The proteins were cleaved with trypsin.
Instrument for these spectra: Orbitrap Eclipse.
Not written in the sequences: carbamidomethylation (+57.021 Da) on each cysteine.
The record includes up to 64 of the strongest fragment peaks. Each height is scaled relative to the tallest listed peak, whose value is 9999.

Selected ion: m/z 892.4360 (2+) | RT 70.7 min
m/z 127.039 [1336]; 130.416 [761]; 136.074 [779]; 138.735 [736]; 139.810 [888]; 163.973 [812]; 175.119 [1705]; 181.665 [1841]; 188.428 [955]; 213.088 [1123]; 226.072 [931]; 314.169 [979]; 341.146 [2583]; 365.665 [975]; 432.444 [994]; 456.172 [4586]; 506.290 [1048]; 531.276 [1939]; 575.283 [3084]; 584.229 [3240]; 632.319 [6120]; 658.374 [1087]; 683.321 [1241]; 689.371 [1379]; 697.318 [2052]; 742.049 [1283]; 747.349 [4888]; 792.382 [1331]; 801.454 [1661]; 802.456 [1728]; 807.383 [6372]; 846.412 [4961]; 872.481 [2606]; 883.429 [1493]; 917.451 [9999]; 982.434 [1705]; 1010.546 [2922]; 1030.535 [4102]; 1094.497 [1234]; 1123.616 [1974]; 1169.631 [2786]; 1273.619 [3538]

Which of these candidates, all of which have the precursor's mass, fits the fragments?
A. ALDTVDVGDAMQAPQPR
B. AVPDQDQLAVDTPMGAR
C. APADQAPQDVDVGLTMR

B; AVPDQDQLAVDTPMGAR.

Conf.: very strong, 99%
Fragment assignments: 175.119 (y1+) | 213.088 (internal-PD) | 341.146 (internal-PDQ) | 456.172 (internal-PDQD) | 531.276 (y5+) | 584.229 (internal-PDQDQ) | 632.319 (y6+) | 697.318 (internal-PDQDQL) | 747.349 (y7+) | 807.383 (y15++) | 846.412 (y8+) | 883.429 (p-H2O++) | 917.451 (y9+) | 1030.535 (y10+) | 1273.619 (y12+)